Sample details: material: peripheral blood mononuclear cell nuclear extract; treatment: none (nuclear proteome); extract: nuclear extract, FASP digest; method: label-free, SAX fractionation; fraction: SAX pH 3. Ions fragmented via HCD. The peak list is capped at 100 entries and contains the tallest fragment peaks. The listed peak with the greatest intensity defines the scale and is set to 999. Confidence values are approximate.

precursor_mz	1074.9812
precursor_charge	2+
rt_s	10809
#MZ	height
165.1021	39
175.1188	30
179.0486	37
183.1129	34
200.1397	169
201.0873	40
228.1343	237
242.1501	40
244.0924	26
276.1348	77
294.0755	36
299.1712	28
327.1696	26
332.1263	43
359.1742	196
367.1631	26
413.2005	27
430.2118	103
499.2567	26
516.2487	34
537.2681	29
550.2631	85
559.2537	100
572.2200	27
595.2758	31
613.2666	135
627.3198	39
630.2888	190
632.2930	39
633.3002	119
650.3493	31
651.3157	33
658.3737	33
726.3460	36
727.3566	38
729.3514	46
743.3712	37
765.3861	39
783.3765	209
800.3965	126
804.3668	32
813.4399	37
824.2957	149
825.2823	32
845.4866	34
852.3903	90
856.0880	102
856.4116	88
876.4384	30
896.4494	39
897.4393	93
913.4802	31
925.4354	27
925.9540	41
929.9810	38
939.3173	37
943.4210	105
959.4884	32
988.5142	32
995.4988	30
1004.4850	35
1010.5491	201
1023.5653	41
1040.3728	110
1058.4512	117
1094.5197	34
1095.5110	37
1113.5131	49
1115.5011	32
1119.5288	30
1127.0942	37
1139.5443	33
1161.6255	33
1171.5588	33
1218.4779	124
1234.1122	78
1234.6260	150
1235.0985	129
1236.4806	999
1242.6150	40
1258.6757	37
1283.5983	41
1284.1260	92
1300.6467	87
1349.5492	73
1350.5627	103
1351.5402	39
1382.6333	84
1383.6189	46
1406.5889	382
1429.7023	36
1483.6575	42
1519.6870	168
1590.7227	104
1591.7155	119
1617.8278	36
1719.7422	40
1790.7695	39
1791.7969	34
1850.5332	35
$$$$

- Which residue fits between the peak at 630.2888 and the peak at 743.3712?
  Measured gap 113.0824 versus residue mass 113.0841: a match to leucine or isoleucine (L/I).

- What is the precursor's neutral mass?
  In daltons, 2147.948, from (m/z − 1.00728) × 2.

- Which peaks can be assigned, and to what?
  y1 +C(cam) at 179.0486, y2 +D at 294.0755, y6 at 824.2957, y7 +D at 939.3173, y8 +T at 1040.3728, y10 +PV at 1236.4806, y11 +I at 1349.5492, y12 +G at 1406.5889, y13 +L at 1519.6870, y14 +A at 1590.7227, y15 +E at 1719.7422, y16 +A at 1790.7695, b2 +NL at 228.1343, b3 +M at 359.1742, b4 +A at 430.2118, b5 +E at 559.2537, b6 +A at 630.2888, b7 +L at 743.3712, b8 +G at 800.3965, b9 +I at 913.4802, b10 +P at 1010.5491, y10-H2O at 1218.4779, b6-NH3 at 613.2666, b7-NH3 at 726.3460, b8-NH3 at 783.3765, b9-NH3 at 896.4494, a2 at 200.1397, internal AE at 201.0873, internal ALG at 242.1501, internal MAE at 332.1263, internal PVTD at 413.2005, internal PVTDH at 550.2631, y11 13C at 1350.5627, y14 13C at 1591.7155

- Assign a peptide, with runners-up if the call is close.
  - NLMAEALGIPVTDHTYEDC(cam) - near certain, 99%

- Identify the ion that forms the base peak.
  m/z 1236.4806, ion y10, the last 10 residues (PVTDHTYEDC), charge 1+.

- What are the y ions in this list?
  y1, y2, y6, y7, y8, y10, y11, y12, y13, y14, y15 and y16.

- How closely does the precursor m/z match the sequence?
  The error is -1.2 ppm relative to the theoretical m/z of 1074.9825.